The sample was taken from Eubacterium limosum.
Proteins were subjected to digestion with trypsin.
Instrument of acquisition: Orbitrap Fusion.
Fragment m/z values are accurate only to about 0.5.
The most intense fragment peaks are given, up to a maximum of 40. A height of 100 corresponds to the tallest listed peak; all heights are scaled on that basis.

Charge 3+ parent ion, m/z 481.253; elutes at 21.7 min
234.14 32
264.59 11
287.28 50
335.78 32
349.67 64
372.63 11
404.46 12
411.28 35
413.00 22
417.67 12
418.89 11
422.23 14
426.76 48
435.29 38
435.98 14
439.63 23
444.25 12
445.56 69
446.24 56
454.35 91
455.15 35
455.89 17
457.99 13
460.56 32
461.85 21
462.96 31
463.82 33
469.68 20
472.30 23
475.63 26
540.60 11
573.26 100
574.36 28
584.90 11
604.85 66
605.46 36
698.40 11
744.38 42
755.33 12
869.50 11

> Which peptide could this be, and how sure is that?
{"FKHDAVGNPIESK": 0.99}

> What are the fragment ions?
{"234.14": "y2", "264.59": "b4^2", "287.28": "y5^2", "349.67": "b6^2", "372.63": "y7^2", "422.23": "y8^2", "435.29": "b8^2", "457.99": "y9^2", "540.60": "b10^2", "573.26": "y5", "574.36": "y5 M+1", "604.85": "b11^2", "698.40": "b6", "744.38": "y7", "755.33": "b7", "869.50": "b8"}

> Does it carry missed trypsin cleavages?
1 missed, following K2.

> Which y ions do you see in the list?
y2, y5, y7, y8 and y9.